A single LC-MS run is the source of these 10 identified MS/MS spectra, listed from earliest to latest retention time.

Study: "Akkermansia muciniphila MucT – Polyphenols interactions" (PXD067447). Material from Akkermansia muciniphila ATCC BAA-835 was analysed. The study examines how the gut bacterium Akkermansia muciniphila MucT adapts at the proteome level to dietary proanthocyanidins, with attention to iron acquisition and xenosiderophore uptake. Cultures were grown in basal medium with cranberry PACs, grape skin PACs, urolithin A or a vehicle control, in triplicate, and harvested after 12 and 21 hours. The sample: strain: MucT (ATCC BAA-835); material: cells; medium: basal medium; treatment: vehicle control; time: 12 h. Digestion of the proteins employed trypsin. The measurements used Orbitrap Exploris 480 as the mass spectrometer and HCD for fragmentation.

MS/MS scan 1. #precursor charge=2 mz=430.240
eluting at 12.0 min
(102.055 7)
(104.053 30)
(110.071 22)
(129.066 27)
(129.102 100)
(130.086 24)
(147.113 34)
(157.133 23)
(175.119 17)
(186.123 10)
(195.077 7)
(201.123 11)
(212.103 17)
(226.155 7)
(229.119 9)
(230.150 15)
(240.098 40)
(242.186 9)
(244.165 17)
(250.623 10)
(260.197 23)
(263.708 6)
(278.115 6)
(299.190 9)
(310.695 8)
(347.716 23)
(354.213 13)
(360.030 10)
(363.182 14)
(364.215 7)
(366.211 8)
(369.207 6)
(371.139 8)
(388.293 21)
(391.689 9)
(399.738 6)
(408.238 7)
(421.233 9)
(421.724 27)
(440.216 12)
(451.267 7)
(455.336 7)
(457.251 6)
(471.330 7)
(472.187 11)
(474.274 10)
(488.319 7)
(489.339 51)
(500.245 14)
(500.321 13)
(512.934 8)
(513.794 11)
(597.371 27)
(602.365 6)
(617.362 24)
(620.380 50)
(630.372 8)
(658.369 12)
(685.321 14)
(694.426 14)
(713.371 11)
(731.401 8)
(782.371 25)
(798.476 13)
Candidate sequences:
- [Gln->pyro-Glu]-QQMTKLK	0.99
Ion assignments: 104.053 (immonium M) | 129.102 (y1-18) | 130.086 (y1-17) | 147.113 (y1) | 212.103 (a2) | 240.098 (b2) | 242.186 (y2-18) | 260.197 (y2) | 310.695 (y5^2+) | 366.211 (y6-17^2+) | 371.139 (b3) | 388.293 (y3) | 421.233 (precursor-18^2+) | 421.724 (precursor-17^2+) | 471.330 (y4-18) | 472.187 (b4) | 474.274 (int(MTKL)) | 489.339 (y4) | 602.365 (y5-18) | 620.380 (y5) | 713.371 (b6)
Likely interfering peptide: KKVVVEDLDPPAGKPK/4 at m/z 430.76, with 244.165 (y2) | 455.336 (b4) | 500.321 (y5) | 597.371 (y6) | 694.426 (y7) | 798.476 (b7)

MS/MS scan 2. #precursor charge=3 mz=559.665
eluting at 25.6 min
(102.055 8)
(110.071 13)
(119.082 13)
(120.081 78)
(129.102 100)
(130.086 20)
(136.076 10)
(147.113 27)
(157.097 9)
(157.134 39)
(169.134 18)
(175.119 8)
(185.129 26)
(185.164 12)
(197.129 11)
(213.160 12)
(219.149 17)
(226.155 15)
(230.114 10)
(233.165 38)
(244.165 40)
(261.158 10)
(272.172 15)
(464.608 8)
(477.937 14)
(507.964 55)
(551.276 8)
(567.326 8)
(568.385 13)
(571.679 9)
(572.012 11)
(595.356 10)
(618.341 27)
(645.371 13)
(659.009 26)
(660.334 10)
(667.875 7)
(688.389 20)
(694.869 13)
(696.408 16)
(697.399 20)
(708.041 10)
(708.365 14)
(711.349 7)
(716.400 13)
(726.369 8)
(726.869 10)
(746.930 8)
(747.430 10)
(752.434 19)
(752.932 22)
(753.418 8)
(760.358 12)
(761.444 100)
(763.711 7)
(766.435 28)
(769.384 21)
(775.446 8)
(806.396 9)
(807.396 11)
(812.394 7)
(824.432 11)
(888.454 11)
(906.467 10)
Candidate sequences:
- ALTPEYIHAIPKVPK	0.90
Ion assignments: 102.055 (immonium E) | 110.071 (immonium H) | 129.102 (y1-18) | 130.086 (y1-17) | 136.076 (immonium Y) | 147.113 (y1) | 157.134 (a2) | 185.129 (b2) | 226.155 (y2-18) | 244.165 (y2) | 464.608 (y12^3+) | 568.385 (y5) | 667.875 (b12^2+) | 696.408 (y12^2+) | 746.930 (y13^2+) | 747.430 (y13^2+ M+1)

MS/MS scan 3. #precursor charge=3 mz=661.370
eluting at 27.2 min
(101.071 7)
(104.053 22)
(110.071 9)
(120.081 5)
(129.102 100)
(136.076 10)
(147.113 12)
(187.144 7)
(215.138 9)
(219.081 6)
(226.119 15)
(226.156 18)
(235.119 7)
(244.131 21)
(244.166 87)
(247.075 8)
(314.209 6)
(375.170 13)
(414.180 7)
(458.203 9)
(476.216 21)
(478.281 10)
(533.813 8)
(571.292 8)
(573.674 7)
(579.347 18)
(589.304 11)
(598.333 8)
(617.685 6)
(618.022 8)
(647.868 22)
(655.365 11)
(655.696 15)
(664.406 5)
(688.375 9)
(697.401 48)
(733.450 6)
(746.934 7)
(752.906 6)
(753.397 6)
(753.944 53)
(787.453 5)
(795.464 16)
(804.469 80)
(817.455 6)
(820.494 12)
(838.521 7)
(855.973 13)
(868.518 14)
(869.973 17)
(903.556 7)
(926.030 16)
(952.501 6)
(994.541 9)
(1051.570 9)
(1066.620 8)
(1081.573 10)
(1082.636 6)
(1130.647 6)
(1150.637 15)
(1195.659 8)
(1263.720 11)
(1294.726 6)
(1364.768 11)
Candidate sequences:
- MDKTIVVEYVARVPHPK	0.99
Ion assignments: 104.053 (immonium M) | 110.071 (immonium H) | 129.102 (y1-18) | 136.076 (immonium Y) | 147.113 (y1) | 187.144 (int(TI-28)) | 215.138 (int(TI)) | 219.081 (a2) | 226.156 (y2-18) | 235.119 (int(PH)) | 244.131 (int(DK)) | 244.166 (y2) | 247.075 (b2) | 314.209 (int(TIV)) | 375.170 (b3) | 458.203 (b4-18) | 476.216 (b4) | 478.281 (y4) | 533.813 (y9^2+) | 571.292 (b5-18) | 579.347 (y15^3+) | 589.304 (b5) | 598.333 (y10^2+) | 617.685 (y16^3+) | 618.022 (y16^3+ M+1) | 647.868 (y11^2+) | 655.365 (precursor-18^3+) | 655.696 (precursor-17^3+) | 688.375 (b6) | 697.401 (y12^2+) | 733.450 (y6) | 752.906 (b13^2+) | 753.944 (y13^2+) | 795.464 (y14-18^2+) | 868.518 (y15^2+) | 869.973 (b15^2+) | 903.556 (y8) | 926.030 (y16^2+) | 1066.620 (y9) | 1195.659 (y10) | 1294.726 (y11)

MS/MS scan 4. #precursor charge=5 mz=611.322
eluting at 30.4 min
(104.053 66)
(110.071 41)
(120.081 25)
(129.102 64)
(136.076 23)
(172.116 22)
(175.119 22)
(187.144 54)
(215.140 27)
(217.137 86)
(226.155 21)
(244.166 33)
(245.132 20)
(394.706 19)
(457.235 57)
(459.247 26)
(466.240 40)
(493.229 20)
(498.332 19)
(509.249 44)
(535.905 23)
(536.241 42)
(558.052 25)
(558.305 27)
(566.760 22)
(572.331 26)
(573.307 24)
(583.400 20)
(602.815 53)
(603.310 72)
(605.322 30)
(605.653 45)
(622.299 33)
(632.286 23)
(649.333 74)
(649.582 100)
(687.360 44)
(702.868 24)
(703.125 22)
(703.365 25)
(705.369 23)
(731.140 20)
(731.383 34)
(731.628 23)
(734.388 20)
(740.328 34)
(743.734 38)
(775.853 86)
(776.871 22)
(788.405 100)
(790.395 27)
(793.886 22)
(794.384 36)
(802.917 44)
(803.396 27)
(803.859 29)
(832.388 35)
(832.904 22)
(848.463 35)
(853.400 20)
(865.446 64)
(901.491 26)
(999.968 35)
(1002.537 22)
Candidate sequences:
- MLTIPKEKLPTHIACIMDGNGRWANSR	0.90
Ion assignments: 104.053 (immonium M) | 110.071 (immonium H) | 175.119 (y1) | 217.137 (a2) | 245.132 (b2) | 509.249 (y9^2+) | 566.760 (y10^2+) | 632.286 (y11^2+) | 740.328 (y13^2+) | 775.853 (y14^2+) | 790.395 (y21^3+) | 832.388 (y15^2+) | 865.446 (y23^3+) | 999.968 (y18^2+)

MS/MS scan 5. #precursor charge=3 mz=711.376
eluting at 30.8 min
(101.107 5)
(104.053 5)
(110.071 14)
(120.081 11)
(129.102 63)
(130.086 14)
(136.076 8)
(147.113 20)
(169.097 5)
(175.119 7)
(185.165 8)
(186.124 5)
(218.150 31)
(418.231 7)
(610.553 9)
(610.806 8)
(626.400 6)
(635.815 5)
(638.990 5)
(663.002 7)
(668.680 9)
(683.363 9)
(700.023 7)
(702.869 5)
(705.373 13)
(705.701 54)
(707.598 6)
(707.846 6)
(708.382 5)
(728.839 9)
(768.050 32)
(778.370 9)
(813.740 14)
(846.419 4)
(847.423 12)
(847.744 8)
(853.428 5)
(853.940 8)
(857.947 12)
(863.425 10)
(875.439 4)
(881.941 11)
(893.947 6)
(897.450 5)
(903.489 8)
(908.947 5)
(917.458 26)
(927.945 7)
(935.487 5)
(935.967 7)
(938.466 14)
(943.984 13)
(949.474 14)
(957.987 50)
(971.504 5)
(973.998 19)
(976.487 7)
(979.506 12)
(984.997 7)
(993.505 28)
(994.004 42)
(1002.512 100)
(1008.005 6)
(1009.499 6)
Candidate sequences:
- KGLAALREMWTWRDAEAK	0.99
Ion assignments: 101.107 (a1) | 104.053 (immonium M) | 129.102 (y1-18) | 130.086 (y1-17) | 147.113 (y1) | 169.097 (b2-17) | 186.124 (b2) | 218.150 (y2) | 418.231 (y4) | 668.680 (y17^3+) | 705.373 (precursor-18^3+) | 705.701 (precursor-17^3+) | 846.419 (y13^2+) | 857.947 (b14^2+) | 875.439 (y7) | 881.941 (y14^2+) | 908.947 (y15-17^2+) | 917.458 (y15^2+) | 949.474 (b16-17^2+) | 957.987 (b16^2+) | 973.998 (y16^2+) | 976.487 (y8) | 984.997 (b17-17^2+) | 993.505 (b17^2+) | 994.004 (y17-17^2+) | 1002.512 (y17^2+)

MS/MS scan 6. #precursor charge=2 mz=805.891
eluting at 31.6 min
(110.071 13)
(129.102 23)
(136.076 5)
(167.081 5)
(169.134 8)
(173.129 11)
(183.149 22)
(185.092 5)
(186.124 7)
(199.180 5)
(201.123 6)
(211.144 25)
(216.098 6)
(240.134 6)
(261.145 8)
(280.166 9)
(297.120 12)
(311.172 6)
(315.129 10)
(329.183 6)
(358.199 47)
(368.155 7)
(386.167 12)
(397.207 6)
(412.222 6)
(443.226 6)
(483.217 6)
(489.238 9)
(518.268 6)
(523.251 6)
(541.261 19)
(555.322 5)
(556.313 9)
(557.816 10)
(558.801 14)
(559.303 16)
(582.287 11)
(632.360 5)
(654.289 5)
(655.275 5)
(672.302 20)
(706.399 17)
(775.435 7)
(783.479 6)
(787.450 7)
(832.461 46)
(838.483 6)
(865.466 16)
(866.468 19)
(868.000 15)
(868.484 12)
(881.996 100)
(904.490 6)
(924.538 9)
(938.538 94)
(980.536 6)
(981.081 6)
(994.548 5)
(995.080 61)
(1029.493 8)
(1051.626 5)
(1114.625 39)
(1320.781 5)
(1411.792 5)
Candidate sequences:
- EANAPVPVNTEMPLE	0.90
Ion assignments: 261.145 (y2) | 297.120 (b3-18) | 315.129 (b3) | 358.199 (y3) | 368.155 (b4-18) | 386.167 (b4) | 483.217 (b5) | 489.238 (y4) | 582.287 (b6) | 1029.493 (y9)
Likely interfering peptide: TVPSLPLNGTTVIGSR/2 at m/z 806.46, with 201.123 (b2) | 904.490 (y9) | 980.536 (b10) | 1114.625 (y11) | 1411.792 (y14)

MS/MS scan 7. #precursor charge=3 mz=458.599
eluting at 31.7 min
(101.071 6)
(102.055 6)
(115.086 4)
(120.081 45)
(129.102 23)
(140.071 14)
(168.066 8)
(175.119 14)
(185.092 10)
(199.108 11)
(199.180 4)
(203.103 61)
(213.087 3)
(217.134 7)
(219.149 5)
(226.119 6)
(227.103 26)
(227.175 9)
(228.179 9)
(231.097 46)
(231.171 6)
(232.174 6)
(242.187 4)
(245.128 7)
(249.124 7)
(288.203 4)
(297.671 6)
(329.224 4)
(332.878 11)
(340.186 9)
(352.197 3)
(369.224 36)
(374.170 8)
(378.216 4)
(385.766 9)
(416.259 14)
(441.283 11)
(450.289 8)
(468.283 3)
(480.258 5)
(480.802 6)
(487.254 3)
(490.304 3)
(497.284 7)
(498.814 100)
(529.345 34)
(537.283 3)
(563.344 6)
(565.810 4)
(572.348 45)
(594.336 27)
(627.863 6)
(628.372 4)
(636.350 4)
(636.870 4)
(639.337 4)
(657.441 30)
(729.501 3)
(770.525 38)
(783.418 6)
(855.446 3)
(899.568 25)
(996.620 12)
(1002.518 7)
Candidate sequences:
- TEFPELKIQLR	0.99
Ion assignments: 101.071 (immonium Q) | 102.055 (immonium E) | 120.081 (immonium F) | 175.119 (y1) | 199.108 (int(PE-28)) | 203.103 (a2) | 213.087 (b2-18) | 217.134 (int(FP-28)) | 227.103 (int(PE)) | 231.097 (b2) | 242.187 (int(LK)) | 245.128 (int(FP)) | 288.203 (y2) | 329.224 (y5^2+) | 332.878 (y8^3+) | 340.186 (int(PEL)) | 374.170 (int(EFP)) | 385.766 (y6^2+) | 416.259 (y3) | 441.283 (y7-18^2+) | 450.289 (y7^2+) | 468.283 (int(PELK)) | 487.254 (int(FPEL)) | 490.304 (y8-17^2+) | 498.814 (y8^2+) | 529.345 (y4) | 563.344 (y9-18^2+) | 572.348 (y9^2+) | 627.863 (y10-18^2+) | 636.870 (y10^2+) | 657.441 (y5) | 770.525 (y6) | 899.568 (y7) | 996.620 (y8)
Likely interfering peptide: VFKFNFPQPPR/3 at m/z 459.59, with 369.224 (y3) | 497.284 (y4) | 594.336 (y5) | 636.350 (b5) | 783.418 (b6) | 855.446 (y7) | 1002.518 (y8)

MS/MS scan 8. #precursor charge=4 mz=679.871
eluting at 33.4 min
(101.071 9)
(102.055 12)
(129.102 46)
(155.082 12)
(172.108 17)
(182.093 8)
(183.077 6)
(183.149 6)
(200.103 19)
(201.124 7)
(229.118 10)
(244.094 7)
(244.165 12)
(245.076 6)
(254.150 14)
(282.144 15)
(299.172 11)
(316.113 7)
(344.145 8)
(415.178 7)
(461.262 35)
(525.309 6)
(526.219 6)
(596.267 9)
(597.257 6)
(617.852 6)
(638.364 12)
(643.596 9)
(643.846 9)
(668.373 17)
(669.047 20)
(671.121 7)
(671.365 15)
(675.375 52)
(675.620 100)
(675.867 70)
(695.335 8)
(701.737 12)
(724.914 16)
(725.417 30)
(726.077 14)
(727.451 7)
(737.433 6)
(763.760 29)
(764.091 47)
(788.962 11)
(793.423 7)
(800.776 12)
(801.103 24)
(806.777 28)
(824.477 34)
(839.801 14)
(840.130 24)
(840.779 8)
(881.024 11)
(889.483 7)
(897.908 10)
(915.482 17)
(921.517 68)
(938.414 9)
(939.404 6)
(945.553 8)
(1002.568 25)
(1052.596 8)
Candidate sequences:
- QAVEDAVNEIAKITGQKPSVTYARK	0.99
Ion assignments: 101.071 (a1) | 102.055 (immonium E) | 129.102 (y1-18) | 172.108 (a2) | 182.093 (b2-18) | 183.077 (b2-17) | 200.103 (b2) | 201.124 (int(VT)) | 229.118 (int(VE)) | 244.094 (int(NE)) | 245.076 (int(ED)) | 282.144 (b3-17) | 299.172 (b3) | 316.113 (int(EDA)) | 344.145 (int(VED)) | 461.262 (y8^2+) | 525.309 (y9^2+) | 526.219 (b5-17) | 596.267 (b6-18) | 597.257 (b6-17) | 617.852 (y11^2+) | 638.364 (y5) | 668.373 (y12^2+) | 675.375 (precursor-18^4+) | 675.620 (precursor-17^4+) | 675.867 (precursor-17^4+ M+1) | 695.335 (b7-18) | 701.737 (y19^3+) | 724.914 (y13^2+) | 725.417 (y20^3+) | 737.433 (y6) | 763.760 (y21^3+) | 764.091 (y21^3+ M+1) | 788.962 (y14^2+) | 806.777 (y22^3+) | 839.801 (y23^3+) | 840.130 (y23^3+ M+1) | 881.024 (y16^2+) | 889.483 (b17-18^2+) | 921.517 (y8) | 939.404 (b9-17) | 945.553 (y17^2+) | 1002.568 (y18^2+)

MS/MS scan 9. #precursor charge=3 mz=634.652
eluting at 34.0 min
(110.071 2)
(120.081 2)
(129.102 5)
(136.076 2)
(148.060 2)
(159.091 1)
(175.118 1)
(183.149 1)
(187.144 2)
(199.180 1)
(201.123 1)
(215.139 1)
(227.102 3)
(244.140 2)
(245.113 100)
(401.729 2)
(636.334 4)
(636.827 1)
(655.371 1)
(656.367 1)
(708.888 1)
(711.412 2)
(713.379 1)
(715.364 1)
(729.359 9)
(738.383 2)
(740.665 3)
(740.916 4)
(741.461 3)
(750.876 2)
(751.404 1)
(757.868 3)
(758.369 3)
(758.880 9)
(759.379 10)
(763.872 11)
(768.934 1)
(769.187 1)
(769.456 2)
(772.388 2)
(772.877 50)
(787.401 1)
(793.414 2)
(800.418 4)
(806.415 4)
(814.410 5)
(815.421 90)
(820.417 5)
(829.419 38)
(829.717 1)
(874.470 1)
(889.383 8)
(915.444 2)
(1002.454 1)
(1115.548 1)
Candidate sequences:
- SRQSWEDLIRGESIPE	0.99
Ion assignments: 148.060 (y1) | 159.091 (immonium W) | 201.123 (int(SI)) | 227.102 (y2-18) | 244.140 (b2) | 245.113 (y2) | 636.334 (b10^2+) | 729.359 (b12^2+) | 763.872 (b13-18^2+) | 772.877 (b13^2+) | 787.401 (y7) | 820.417 (b14-18^2+) | 829.419 (b14^2+) | 889.383 (b7) | 1115.548 (b9)

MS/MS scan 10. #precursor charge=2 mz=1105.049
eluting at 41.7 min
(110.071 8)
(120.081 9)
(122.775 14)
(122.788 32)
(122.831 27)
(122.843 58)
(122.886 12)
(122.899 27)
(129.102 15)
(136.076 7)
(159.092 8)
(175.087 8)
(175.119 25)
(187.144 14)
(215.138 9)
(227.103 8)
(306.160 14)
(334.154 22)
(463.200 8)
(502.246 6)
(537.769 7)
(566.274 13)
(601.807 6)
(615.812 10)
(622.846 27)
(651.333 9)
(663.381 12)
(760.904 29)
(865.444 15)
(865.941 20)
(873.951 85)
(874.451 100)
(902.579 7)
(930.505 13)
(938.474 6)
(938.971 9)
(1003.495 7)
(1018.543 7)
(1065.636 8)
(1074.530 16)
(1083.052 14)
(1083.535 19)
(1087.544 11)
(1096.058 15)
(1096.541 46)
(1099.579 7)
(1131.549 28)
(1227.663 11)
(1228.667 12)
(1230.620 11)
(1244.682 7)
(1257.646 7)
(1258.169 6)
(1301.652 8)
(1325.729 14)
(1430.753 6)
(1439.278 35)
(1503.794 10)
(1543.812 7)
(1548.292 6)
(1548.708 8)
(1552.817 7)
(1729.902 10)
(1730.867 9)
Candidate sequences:
- FWEPEFEGTRLNLAGWTR	0.90
Ion assignments: 120.081 (immonium F) | 159.092 (immonium W) | 175.119 (y1) | 306.160 (a2) | 334.154 (b2) | 463.200 (b3) | 502.246 (y4-17) | 622.846 (y11^2+) | 760.904 (y13^2+) | 865.444 (y15-17^2+) | 865.941 (y15-17^2+ M+1) | 873.951 (y15^2+) | 874.451 (y15^2+ M+1) | 930.505 (y8) | 938.474 (y16^2+) | 938.971 (y16^2+ M+1) | 1096.541 (precursor-17^2+) | 1227.663 (y11-17) | 1228.667 (y11-17 M+1) | 1244.682 (y11)